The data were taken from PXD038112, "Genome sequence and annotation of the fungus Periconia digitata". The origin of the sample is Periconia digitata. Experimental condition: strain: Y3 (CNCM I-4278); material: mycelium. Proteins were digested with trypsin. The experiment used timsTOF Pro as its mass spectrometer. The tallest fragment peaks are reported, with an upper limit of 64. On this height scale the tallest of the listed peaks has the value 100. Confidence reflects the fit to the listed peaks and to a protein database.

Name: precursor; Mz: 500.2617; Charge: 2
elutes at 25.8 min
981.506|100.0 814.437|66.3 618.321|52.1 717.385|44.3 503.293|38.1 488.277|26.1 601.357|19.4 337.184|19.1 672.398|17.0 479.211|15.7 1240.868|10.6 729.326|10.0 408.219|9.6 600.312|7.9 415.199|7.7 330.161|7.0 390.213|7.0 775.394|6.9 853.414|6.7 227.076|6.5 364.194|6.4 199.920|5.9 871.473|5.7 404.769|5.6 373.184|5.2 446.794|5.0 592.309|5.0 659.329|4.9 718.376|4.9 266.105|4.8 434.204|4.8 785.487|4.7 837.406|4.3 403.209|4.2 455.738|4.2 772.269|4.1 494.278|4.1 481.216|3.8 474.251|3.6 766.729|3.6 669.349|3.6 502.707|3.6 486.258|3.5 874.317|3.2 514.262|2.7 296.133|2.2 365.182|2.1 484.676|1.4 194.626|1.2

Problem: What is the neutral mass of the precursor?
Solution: M = (m/z − 1.00728) × 2 = 998.509 Da.

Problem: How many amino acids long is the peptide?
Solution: A total of 9 residues.

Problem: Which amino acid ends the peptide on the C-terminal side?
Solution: Lysine (K)

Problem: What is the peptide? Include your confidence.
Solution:
1) QGPVDIWGK - 0.99

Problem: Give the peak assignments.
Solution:
mz,ion
364.194,b4-H2O+
365.182,b4-NH3+
373.184,y3-NH3+
390.213,y3+
486.258,y4-NH3+
503.293,y4+
514.262,internal VDIW
592.309,b6-H2O+
600.312,y5-H2O+
618.321,y5+
717.385,y6+
814.437,y7+
853.414,b8+
871.473,y8+